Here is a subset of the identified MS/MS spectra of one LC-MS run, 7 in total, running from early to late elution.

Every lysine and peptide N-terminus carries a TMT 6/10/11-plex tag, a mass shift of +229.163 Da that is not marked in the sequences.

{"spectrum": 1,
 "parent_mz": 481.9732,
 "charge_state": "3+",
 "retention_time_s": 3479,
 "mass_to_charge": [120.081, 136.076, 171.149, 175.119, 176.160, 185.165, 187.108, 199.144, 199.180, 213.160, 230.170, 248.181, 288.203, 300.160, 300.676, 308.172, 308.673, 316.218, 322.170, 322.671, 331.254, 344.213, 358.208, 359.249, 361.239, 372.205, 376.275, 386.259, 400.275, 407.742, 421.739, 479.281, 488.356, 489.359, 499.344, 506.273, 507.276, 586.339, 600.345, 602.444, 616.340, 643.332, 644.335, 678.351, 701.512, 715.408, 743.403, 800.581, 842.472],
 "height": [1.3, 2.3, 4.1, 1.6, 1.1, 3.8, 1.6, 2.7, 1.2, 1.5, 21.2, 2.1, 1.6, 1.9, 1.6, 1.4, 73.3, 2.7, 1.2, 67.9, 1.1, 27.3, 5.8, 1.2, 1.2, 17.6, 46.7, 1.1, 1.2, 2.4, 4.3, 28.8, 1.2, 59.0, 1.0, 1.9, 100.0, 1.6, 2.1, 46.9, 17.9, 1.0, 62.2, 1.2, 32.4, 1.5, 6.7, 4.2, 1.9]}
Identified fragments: 136.076 [Y immonium]; 171.149 [int VV-CO]; 185.165 [int VI-CO]; 199.144 [int VV]; 213.160 [int VI]; 230.170 [cleaved tag]; 316.218 [a1]; 322.671 [b3(2+)]; 344.213 [b1]; 359.249 [y1-NH3]; 372.205 [b4(2+)]; 376.275 [y1]; 421.739 [b5(2+)]; 479.281 [a2]; 489.359 [y2]; 507.276 [b2]; 602.444 [y3]; 616.340 [a3]; 644.335 [b3]; 701.512 [y4]; 715.408 [a4]; 743.403 [b4]; 800.581 [y5]; 842.472 [b5]
Candidate: NYHVVILK - very strong, 99%

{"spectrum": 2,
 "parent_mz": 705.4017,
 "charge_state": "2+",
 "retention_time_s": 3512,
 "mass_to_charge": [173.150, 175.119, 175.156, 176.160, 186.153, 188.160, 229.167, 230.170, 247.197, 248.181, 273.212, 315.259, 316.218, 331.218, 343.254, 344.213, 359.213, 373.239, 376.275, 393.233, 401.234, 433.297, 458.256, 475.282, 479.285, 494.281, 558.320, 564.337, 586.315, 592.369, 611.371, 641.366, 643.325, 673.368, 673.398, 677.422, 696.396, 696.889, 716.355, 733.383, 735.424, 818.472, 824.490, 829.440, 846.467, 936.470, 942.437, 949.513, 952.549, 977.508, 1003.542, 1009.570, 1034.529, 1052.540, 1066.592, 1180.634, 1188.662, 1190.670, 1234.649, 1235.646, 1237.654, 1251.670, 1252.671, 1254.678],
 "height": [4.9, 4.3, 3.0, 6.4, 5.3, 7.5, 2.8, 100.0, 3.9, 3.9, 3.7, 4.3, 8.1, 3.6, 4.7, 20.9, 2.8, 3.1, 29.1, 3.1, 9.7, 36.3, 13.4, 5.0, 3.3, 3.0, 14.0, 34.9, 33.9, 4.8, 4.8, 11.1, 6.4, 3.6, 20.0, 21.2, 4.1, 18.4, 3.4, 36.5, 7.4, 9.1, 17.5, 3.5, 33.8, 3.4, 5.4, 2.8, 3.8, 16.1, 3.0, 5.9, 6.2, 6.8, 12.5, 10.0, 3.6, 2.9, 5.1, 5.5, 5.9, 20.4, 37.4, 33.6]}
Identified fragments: 230.170 [cleaved tag]; 316.218 [a1]; 344.213 [b1]; 373.239 [a2]; 376.275 [y1]; 401.234 [b2]; 433.297 [y2]; 458.256 [b3]; 558.320 [a4]; 564.337 [y3]; 586.315 [b4]; 677.422 [y4]; 696.396 [p-H2O(2+)]; 696.889 [p-NH3(2+)]; 716.355 [b5-NH3]; 733.383 [b5]; 818.472 [a6]; 824.490 [y5]; 829.440 [b6-NH3]; 846.467 [b6]; 949.513 [a7]; 952.549 [y6]; 977.508 [b7]; 1009.570 [y7]; 1034.529 [b8]; 1066.592 [y8]
Candidate: NGGQFLMGK - very strong, 99%

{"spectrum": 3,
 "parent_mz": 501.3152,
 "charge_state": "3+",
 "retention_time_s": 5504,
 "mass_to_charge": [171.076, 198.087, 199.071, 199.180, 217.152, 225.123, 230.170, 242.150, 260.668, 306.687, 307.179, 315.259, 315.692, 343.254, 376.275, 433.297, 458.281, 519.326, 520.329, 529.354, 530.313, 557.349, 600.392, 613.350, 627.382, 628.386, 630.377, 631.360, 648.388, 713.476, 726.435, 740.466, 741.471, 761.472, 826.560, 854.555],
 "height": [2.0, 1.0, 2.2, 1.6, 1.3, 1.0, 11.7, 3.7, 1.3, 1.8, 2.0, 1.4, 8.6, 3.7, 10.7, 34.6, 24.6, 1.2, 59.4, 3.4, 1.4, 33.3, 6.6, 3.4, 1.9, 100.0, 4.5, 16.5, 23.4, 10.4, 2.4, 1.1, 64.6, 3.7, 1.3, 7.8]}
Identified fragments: 217.152 [y2(2+)]; 230.170 [cleaved tag]; 242.150 [int LQ]; 260.668 [y3(2+)]; 315.259 [a1]; 315.692 [y4-H2O(2+)]; 343.254 [b1]; 376.275 [y1]; 433.297 [y2]; 458.281 [b2]; 520.329 [y3]; 529.354 [a3]; 557.349 [b3]; 600.392 [a4]; 628.386 [b4]; 630.377 [y4-H2O]; 631.360 [y4-NH3]; 648.388 [y4]; 713.476 [a5]; 741.471 [b5]; 761.472 [y5]; 826.560 [a6]; 854.555 [b6]
Candidate: LDVALLQSGK - very strong, 99%

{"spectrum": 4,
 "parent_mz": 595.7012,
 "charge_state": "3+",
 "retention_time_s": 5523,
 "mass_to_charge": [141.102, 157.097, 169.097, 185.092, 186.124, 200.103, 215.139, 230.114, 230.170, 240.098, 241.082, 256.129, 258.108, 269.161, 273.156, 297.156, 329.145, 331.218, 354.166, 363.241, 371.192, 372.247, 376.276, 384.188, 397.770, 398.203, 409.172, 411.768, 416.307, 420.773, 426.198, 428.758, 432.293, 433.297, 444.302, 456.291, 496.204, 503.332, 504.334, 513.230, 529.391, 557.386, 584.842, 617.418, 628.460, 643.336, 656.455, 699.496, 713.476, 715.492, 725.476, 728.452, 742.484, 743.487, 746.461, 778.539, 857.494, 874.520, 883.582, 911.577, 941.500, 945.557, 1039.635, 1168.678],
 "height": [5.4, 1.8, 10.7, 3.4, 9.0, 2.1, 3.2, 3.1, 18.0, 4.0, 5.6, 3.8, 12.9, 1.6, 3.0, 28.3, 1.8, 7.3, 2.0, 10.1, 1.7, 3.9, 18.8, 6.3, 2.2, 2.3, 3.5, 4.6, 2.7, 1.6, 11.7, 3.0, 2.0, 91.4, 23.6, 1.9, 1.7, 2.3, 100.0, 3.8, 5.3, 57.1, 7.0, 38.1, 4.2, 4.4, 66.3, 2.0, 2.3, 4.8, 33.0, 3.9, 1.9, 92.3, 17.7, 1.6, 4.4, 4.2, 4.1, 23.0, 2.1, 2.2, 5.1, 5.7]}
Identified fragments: 141.102 [int PA-CO]; 157.097 [int SP-CO]; 169.097 [int PA]; 185.092 [int SP]; 200.103 [int AQ]; 230.114 [int QE-CO]; 230.170 [cleaved tag]; 240.098 [int QE-H2O]; 256.129 [int SPA]; 258.108 [int QE]; 297.156 [int PAQ]; 329.145 [int AQE]; 331.218 [b1]; 371.192 [int QEL]; 376.276 [y1]; 384.188 [int SPAQ]; 416.307 [a2]; 426.198 [int PAQE]; 428.758 [y6-H2O(2+)]; 433.297 [y2]; 444.302 [b2]; 504.334 [y3]; 529.391 [a3]; 557.386 [b3]; 617.418 [y4]; 628.460 [a4]; 656.455 [b4]; 715.492 [a5]; 725.476 [b5-H2O]; 728.452 [y5-H2O]; 743.487 [b5]; 746.461 [y5]; 857.494 [y6-NH3]; 874.520 [y6]; 883.582 [a7]; 911.577 [b7]; 945.557 [y7]; 1039.635 [b8]; 1168.678 [b9]
Candidate: TLLVSPAQELAGK - very strong, 99%

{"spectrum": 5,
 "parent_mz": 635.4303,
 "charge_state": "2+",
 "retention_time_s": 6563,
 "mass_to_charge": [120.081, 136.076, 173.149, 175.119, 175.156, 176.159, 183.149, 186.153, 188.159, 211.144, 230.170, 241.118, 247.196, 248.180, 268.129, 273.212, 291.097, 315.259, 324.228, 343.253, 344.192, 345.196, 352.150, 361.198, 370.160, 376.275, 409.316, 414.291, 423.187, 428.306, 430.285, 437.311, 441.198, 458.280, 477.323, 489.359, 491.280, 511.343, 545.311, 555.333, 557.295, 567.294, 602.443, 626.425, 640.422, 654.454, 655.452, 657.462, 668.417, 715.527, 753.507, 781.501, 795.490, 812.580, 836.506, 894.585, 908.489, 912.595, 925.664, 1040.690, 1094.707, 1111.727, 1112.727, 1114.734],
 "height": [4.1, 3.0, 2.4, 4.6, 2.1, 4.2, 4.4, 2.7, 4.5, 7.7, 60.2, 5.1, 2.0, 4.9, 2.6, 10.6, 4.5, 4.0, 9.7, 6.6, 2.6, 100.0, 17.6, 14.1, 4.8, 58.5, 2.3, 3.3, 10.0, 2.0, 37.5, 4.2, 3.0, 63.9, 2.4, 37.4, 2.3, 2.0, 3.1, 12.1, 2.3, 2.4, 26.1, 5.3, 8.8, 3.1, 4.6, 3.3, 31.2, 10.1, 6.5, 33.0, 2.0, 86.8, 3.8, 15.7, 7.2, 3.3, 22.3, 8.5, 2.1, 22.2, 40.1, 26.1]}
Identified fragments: 183.149 [int LP-CO]; 211.144 [int LP]; 230.170 [cleaved tag]; 324.228 [int LPL]; 345.196 [b1]; 376.275 [y1]; 430.285 [a2]; 437.311 [int LPLL]; 458.280 [b2]; 489.359 [y2]; 555.333 [b3]; 602.443 [y3]; 626.425 [p-H2O(2+)]; 640.422 [a4]; 668.417 [b4]; 715.527 [y4]; 753.507 [a5]; 781.501 [b5]; 812.580 [y5]; 894.585 [b6]; 925.664 [y6]
Candidate: DLPLLLK - very strong, 99%

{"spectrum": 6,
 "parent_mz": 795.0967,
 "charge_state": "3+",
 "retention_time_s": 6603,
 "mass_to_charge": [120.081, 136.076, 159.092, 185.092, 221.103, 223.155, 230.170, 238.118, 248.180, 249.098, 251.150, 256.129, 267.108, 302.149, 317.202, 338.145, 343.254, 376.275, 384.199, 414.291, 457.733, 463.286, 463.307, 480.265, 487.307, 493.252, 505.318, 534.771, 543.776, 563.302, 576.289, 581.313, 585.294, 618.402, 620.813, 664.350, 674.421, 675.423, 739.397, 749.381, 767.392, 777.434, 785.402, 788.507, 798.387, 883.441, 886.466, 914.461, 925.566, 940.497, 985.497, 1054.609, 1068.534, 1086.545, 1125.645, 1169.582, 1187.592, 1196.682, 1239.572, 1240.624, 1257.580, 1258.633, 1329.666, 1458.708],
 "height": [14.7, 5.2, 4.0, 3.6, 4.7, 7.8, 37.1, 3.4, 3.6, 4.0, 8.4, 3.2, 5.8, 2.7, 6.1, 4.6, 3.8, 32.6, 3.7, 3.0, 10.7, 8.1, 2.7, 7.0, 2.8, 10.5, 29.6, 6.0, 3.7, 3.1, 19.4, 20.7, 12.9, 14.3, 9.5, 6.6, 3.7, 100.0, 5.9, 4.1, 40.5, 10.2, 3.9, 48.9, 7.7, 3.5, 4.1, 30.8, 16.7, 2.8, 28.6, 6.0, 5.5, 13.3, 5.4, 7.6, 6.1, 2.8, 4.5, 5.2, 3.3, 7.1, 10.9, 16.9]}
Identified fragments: 120.081 [F immonium]; 136.076 [Y immonium]; 159.092 [W immonium]; 223.155 [int HL-CO]; 230.170 [cleaved tag]; 249.098 [int EH-H2O]; 251.150 [int HL]; 267.108 [int EH]; 317.202 [b1]; 338.145 [int AEH]; 376.275 [y1]; 463.286 [y6(2+)]; 480.265 [b2]; 487.307 [y2-H2O]; 505.318 [y2]; 563.302 [b3-H2O]; 581.313 [b3]; 618.402 [y3]; 675.423 [y4]; 739.397 [a4]; 749.381 [b4-H2O]; 767.392 [b4]; 788.507 [y5]; 798.387 [b12(2+)]; 883.441 [b14(2+)]; 886.466 [a5]; 914.461 [b5]; 925.566 [y6]; 985.497 [b6]; 1054.609 [y7]; 1068.534 [b7-H2O]; 1086.545 [b7]; 1125.645 [y8]; 1169.582 [b8-H2O]; 1187.592 [b8]; 1196.682 [y9]; 1240.624 [b9-H2O]; 1258.633 [b9]; 1329.666 [b10]; 1458.708 [b11]
Candidate: SYTWFATTAAEHLGIEK - very strong, 99%

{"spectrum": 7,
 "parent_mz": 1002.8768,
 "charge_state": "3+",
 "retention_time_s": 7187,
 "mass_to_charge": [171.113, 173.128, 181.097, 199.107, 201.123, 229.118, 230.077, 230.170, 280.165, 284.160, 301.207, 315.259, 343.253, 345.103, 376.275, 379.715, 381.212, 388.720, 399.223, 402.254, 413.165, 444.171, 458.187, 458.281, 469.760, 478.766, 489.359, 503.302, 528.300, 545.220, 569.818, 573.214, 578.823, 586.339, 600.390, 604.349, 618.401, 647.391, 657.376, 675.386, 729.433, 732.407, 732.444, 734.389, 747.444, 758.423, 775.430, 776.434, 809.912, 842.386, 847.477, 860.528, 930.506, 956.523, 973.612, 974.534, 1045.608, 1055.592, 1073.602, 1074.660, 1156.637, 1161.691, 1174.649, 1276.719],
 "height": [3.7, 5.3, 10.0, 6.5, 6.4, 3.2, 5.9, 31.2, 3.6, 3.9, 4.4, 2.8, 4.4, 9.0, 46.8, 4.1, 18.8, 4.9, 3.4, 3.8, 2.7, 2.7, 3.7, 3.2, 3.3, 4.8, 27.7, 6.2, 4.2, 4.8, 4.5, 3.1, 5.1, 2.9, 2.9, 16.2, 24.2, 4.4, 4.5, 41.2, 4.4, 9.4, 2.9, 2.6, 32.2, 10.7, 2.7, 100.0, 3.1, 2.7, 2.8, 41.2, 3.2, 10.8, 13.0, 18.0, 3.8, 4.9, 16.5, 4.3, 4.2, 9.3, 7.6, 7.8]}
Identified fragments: 171.113 [int TP-CO]; 173.128 [int TV-CO]; 181.097 [int TP-H2O]; 199.107 [int TP]; 201.123 [int TV]; 229.118 [int DL]; 230.077 [int DN]; 230.170 [cleaved tag]; 301.207 [b1]; 345.103 [int DND]; 376.275 [y1]; 399.223 [int TPTV]; 402.254 [b2]; 444.171 [int VDND]; 458.187 [int DNDL]; 489.359 [y2]; 503.302 [b3]; 586.339 [b4-H2O]; 600.390 [y3-H2O]; 604.349 [b4]; 618.401 [y3]; 647.391 [a5]; 657.376 [b5-H2O]; 675.386 [b5]; 729.433 [y4-H2O]; 747.444 [y4]; 758.423 [b6-H2O]; 776.434 [b6]; 860.528 [y5]; 956.523 [b8-H2O]; 973.612 [y6]; 974.534 [b8]; 1045.608 [a9]; 1055.592 [b9-H2O]; 1073.602 [b9]; 1074.660 [y7]; 1156.637 [b10-H2O]; 1161.691 [y8]; 1174.649 [b10]; 1276.719 [y9]
Candidate: ATTTATPTVTVDNDLDSTIIEELK - very strong, 99%

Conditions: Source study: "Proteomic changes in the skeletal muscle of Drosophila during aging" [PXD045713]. This sample is of Drosophila melanogaster origin. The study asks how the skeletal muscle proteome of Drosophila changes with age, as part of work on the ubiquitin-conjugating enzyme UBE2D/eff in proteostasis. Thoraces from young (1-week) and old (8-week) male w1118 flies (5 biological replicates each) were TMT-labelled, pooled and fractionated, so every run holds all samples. Sample conditions: run type: fraction series; strain: w1118; material: thorax (skeletal muscle), male; mixed conditions: age 1 week and 8 weeks; fraction: 6. The sample was digested using trypsin. How were the spectra acquired? On Orbitrap Fusion, using HCD.